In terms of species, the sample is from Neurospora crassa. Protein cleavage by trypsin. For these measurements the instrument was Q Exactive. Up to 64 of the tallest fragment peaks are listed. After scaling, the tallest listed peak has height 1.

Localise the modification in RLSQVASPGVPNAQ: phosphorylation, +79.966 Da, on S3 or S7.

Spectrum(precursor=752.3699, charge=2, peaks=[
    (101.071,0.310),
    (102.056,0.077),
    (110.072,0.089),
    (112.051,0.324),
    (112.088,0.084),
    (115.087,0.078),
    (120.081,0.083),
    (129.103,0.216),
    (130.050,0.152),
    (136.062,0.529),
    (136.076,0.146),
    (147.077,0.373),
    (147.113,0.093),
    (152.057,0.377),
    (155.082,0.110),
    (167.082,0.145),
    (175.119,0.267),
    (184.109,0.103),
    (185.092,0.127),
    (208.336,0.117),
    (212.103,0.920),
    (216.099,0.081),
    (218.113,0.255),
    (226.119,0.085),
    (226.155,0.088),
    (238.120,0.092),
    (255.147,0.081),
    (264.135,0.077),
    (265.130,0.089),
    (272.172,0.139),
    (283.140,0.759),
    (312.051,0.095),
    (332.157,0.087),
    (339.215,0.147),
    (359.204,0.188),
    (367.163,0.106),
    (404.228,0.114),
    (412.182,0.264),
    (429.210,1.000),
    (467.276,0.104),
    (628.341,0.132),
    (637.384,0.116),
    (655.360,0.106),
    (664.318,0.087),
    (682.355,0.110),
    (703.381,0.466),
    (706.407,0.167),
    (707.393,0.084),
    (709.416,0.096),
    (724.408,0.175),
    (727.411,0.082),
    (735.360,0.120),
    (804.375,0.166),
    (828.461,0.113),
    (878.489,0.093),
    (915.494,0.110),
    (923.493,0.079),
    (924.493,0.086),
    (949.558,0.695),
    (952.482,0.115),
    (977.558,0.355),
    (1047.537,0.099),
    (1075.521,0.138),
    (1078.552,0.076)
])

On the basis of b5 at 664.318 and b6 at 735.360, the site that fits is S3, not S7. The modification is on S3: RLS[+79.9663]QVASPGVPNAQ.

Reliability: near certain, 99%
Ion assignments: 101.071 = immonium Q, 112.088 = immonium R-NH3, 130.050 = y1-NH3, 147.077 = y1, 218.113 = y2, 283.140 = int. PNA, 332.157 = y3, 339.215 = b3-H3PO4, 412.182 = y4-NH3, 429.210 = y4, 467.276 = b4-H3PO4, 637.384 = b6-H3PO4, 664.318 = b5, 682.355 = y7, 703.381 = p-H3PO4²⁺, 724.408 = b7-H3PO4, 735.360 = b6, 804.375 = b7-H2O, 878.489 = b9-H3PO4, 977.558 = b10-H3PO4, 1047.537 = a10, 1075.521 = b10